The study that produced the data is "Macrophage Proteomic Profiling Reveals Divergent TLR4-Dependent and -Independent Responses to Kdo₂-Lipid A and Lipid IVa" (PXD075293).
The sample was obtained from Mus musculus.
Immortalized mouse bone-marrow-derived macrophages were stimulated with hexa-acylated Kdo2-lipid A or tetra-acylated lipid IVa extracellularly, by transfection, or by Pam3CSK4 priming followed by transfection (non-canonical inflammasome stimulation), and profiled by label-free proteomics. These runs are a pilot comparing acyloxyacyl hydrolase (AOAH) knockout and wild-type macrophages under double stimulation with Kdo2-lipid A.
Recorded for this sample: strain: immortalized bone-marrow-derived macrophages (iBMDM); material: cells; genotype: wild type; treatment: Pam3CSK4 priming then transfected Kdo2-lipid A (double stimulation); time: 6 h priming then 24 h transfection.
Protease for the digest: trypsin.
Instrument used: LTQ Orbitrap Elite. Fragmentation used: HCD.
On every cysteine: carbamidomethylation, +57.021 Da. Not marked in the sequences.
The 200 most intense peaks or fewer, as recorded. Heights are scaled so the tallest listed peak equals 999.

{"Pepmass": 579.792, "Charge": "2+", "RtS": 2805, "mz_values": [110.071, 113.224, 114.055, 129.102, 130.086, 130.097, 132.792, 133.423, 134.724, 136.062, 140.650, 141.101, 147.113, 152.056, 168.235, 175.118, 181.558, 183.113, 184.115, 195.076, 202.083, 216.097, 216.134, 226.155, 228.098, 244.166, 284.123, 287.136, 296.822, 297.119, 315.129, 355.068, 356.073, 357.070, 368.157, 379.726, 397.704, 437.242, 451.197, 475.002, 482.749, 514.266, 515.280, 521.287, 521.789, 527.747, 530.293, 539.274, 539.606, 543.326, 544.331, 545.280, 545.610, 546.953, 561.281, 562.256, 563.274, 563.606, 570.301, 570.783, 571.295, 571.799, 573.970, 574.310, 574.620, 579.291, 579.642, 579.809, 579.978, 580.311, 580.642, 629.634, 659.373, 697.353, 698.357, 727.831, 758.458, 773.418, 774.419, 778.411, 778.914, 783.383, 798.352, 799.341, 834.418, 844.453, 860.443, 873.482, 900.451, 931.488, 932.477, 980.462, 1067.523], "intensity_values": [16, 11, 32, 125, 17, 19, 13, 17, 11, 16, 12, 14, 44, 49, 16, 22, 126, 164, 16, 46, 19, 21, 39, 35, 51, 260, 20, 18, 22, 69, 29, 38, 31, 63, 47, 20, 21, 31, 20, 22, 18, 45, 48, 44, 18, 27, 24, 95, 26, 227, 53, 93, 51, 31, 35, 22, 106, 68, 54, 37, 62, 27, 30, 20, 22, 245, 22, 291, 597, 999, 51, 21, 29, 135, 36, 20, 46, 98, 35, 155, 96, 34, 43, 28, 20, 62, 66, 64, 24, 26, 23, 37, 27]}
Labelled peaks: 147.113 is y1 +K; 244.166 is y2 +P; 659.373 is y6; 773.418 is y7 +N; 844.453 is y8 +A; 931.488 is y9 +S; 114.055 is b1 +(ac)-A; 228.098 is b2 +N; 315.129 is b3 +S; 129.102 is y1-H2O; 130.086 is y1-NH3; 226.155 is y2-H2O; 514.266 is y10-H2O(2+); 297.119 is b3-H2O; 368.157 is b4-H2O; 287.136 is a3; 570.783 is parent-H2O(2+); 774.419 is y7+i
Ranking: {"(ac)-ANSANTNTVPK": "99%"}
Molecular formula: C47H79N15O19
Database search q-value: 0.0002
From protein: Transcription initiation factor IIA subunit 1 (Gtf2a1, Q99PM3)
Organism: Mus musculus
Order not shown by the fragments: T6-V9